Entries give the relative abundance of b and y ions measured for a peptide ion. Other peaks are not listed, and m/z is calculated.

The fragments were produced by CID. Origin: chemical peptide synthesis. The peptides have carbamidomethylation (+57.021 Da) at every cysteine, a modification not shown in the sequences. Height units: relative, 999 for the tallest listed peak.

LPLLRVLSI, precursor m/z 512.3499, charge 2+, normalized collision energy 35
211.144 80 b2
219.134 188 y2
294.197 1 y5^2
297.210 2 b5^2
324.228 58 b3
332.218 14 y3
346.745 49 b6^2
350.739 1 y6^2
403.287 98 b7^2
407.281 63 y7^2
431.286 12 y4
437.312 71 b4
446.803 88 b8^2
455.808 999 y8^2
587.388 97 y5
593.413 44 b5
692.482 90 b6
700.472 140 y6
805.566 336 b7
813.556 258 y7
892.598 58 b8
910.608 77 y8

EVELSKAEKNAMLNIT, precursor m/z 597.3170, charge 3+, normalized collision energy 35
229.118 26 b2
233.150 38 y2
343.690 2 b6^2
347.193 26 y3
358.161 10 b3
460.277 26 y4
471.245 5 b4
517.271 1 y9^2
564.798 12 b10^2
591.317 17 y5
616.837 16 y11^2
660.353 52 y12^2
662.354 3 y6
665.837 35 b12^2
686.372 4 b6
716.895 35 y13^2
722.379 99 b13^2
757.409 1 b7
776.397 6 y7
779.401 628 b14^2
781.416 187 y14^2
830.951 6 y15^2
835.943 999 b15^2
886.452 21 b8
904.492 2 y8
1330.667 1 b12

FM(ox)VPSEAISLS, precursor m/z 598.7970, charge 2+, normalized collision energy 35
219.134 59 y2
295.111 58 b2
306.166 324 y3
394.180 170 b3
419.250 57 y4
490.287 204 y5
491.232 42 b4
578.264 37 b5
619.330 23 y6
706.362 20 y7
707.307 153 b6
778.344 125 b7
803.415 224 y8
891.428 999 b8
902.483 13 y9
978.460 158 b9
1049.518 11 y10
1091.544 24 b10

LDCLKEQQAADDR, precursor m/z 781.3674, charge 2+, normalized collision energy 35
229.118 42 b2
290.146 283 y2
338.156 20 y6^2
389.149 162 b3
402.186 18 y7^2
405.173 95 y3
444.218 9 b7^2
476.210 93 y4
502.233 120 b4
508.247 24 b8^2
530.755 86 y9^2
547.247 139 y5
579.285 71 b10^2
587.297 35 y10^2
630.328 49 b5
667.312 999 y11^2
675.306 133 y6
694.312 58 b12^2
724.825 142 y12^2
759.371 657 b6
803.364 186 y7
887.429 78 b7
932.407 592 y8
1015.488 76 b8
1060.502 318 y9
1086.525 62 b9
1157.562 36 b10
1173.586 33 y10
1272.589 331 b11
1387.616 123 b12